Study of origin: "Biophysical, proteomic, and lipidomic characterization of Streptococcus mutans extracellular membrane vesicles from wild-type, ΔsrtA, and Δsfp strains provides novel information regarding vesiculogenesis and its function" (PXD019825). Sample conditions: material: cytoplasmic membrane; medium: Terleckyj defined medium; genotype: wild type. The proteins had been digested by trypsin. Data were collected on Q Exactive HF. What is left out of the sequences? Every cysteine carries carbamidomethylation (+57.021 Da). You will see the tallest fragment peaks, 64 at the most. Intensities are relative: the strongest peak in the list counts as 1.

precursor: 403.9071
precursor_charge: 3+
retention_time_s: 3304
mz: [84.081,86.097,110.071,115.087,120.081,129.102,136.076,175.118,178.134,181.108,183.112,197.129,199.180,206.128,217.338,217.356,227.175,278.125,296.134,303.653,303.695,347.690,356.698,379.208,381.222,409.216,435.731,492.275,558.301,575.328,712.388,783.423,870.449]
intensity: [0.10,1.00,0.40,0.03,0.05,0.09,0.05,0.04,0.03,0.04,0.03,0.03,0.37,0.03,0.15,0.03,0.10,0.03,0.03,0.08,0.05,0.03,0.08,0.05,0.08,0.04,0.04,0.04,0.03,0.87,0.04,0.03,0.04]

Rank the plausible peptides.
LLLSAHPVFGR - 99%

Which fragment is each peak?
86.097  L/I immonium
110.071  H immonium
120.081  F immonium
175.118  y1
197.129  int. PV
199.180  a2
227.175  b2
278.125  int. SAH-H2O
296.134  int. SAH
356.698  y6++
379.208  y3
409.216  int. LSAH
435.731  y8++
492.275  y9++
558.301  y5-NH3
575.328  y5
712.388  y6
783.423  y7
870.449  y8